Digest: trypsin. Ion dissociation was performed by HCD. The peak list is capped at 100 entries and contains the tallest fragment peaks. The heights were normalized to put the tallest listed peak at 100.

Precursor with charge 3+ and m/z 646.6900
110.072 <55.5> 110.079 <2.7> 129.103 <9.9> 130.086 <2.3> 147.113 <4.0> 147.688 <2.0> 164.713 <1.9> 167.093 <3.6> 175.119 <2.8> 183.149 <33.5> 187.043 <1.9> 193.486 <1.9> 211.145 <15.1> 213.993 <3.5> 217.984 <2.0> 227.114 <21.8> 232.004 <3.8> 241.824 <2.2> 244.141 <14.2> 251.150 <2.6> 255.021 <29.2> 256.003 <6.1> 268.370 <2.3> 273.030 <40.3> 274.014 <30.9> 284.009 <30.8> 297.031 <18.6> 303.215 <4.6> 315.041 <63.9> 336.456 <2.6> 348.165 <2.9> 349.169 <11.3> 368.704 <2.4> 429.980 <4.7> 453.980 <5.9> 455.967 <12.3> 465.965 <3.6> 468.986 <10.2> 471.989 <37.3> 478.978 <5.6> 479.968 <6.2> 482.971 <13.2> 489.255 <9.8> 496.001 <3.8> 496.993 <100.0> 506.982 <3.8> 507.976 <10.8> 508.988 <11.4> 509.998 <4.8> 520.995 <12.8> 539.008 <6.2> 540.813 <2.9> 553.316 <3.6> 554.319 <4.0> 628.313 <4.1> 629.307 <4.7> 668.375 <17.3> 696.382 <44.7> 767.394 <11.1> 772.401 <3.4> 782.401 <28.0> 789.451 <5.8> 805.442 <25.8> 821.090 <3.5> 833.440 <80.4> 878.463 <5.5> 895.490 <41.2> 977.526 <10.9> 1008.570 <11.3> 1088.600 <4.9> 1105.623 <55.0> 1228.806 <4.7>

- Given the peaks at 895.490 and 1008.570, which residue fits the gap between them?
  The gap equals 113.080 and corresponds to leucine or isoleucine (L/I), which has a residue mass of 113.084.

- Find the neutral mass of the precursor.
  Computed: 1937.048 Da. Method: (m/z − 1.00728) × 3.

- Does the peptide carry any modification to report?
  Modifications to report: none.

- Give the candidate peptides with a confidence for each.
  SRPLANGHPILNNNHRK - firm

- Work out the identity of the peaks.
  Imm-H = 110.072, y1-H2O = 129.103, y1-NH3 = 130.086, y1 = 147.113, b2-NH3 = 227.114, b2 = 244.141, y2 = 303.215, y9²⁺ = 553.316, y4 = 554.319, b7 = 696.382, y6 = 782.401, a8 = 805.442, b8 = 833.440, y7-NH3 = 878.463, y7 = 895.490, y8 = 1008.570, y9-NH3 = 1088.600, y9 = 1105.623